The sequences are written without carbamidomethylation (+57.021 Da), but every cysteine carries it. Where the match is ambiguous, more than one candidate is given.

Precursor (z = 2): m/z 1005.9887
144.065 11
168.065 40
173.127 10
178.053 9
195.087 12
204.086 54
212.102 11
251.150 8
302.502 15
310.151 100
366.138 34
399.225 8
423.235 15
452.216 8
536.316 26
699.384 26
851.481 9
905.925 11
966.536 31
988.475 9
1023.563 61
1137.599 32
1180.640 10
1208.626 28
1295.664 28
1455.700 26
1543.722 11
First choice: SLGPNSCSANGPGLYLIHGP 99%
Modified residues: only the fixed ones
Formula: C87H135N25O28S
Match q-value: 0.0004
Observed mass: 2009.963 Da
Termini: one end was not made by the enzyme
Assignments:
| m/z | ion |
|---|---|
| 310.151 | y3 |
| 423.235 | y4 |
| 536.316 | y5 |
| 699.384 | y6 |
| 966.536 | y9 |
| 1023.563 | y10 |
| 1137.599 | y11 |
| 1208.626 | y12 |
| 1295.664 | y13 |
| 1455.700 | y14 |
| 905.925 | y18 2+ |
| 452.216 | b5-NH3 |
| 173.127 | a2 |
| 195.087 | internal HG |
| 212.102 | internal PN |
| 251.150 | internal IH |

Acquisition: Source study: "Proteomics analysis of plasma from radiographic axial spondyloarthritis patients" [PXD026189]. The specimen is from Homo sapiens. Conditions of this sample: material: depleted plasma; treatment: adalimumab; clinical group: axial spondyloarthritis, responder. Protease: trypsin. Data acquired on Q Exactive HF.